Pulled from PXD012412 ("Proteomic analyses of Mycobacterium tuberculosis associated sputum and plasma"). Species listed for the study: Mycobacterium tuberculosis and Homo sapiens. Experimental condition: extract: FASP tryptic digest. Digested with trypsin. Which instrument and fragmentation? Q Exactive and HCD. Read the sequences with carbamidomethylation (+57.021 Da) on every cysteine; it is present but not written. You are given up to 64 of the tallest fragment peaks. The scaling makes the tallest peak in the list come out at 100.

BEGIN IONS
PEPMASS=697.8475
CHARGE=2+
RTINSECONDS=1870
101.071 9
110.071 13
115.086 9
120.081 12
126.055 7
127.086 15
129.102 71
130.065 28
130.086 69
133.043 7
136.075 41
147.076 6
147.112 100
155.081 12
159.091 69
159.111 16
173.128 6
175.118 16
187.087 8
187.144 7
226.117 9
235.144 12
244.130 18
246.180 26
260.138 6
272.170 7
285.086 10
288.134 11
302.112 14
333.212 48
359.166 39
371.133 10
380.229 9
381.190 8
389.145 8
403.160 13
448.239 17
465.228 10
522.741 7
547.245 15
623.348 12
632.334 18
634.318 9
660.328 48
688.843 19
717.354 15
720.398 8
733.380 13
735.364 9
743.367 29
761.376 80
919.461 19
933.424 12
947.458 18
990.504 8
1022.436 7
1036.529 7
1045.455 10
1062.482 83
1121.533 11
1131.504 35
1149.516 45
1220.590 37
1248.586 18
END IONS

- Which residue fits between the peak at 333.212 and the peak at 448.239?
  The gap is 115.027, which matches asparagine (N) with deamidation, residue mass 115.027.

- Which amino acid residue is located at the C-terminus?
  Lysine (K)

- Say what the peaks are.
  y1 +K: 147.112
y2 +V: 246.180
y3 +S: 333.212
y4 +N(+0.98): 448.239
y5 +W: 634.318
y6 +T: 735.364
y9 +TSL: 1036.529
b3 +RSD: 359.166
b5 +TS: 547.245
b6 +L: 660.328
b7 +T: 761.376
b7^2+: 381.190
b8 +W: 947.458
b9 +N(+0.98): 1062.482
b10 +S: 1149.516
b11 +V: 1248.586
y1-18: 129.102
y1-17: 130.086
y6-18: 717.354
b7-18: 743.367
b8-18^2+: 465.228
b9-17: 1045.455
b9-18^2+: 522.741
b10-18: 1131.504
a6: 632.334
a7: 733.380
a8: 919.461
a11: 1220.590
p-18^2+: 688.843
int(TW-28): 260.138
int(TW): 288.134
int(WN(+0.98)): 302.112
int(WN(+0.98)S-18): 371.133
int(WN(+0.98)S): 389.145
int(TWN(+0.98)): 403.160
imm W: 159.091

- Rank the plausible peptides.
  RSDTSLTWN(+0.98)SVK
Assignment confidence: 0.99
Other candidates: none

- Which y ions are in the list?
  y1, y2, y3, y4, y5, y6 and y9.

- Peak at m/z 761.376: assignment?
  The signal at m/z 761.376 is annotated b7: the first 7 residues (RSDTSLT), charge 1+.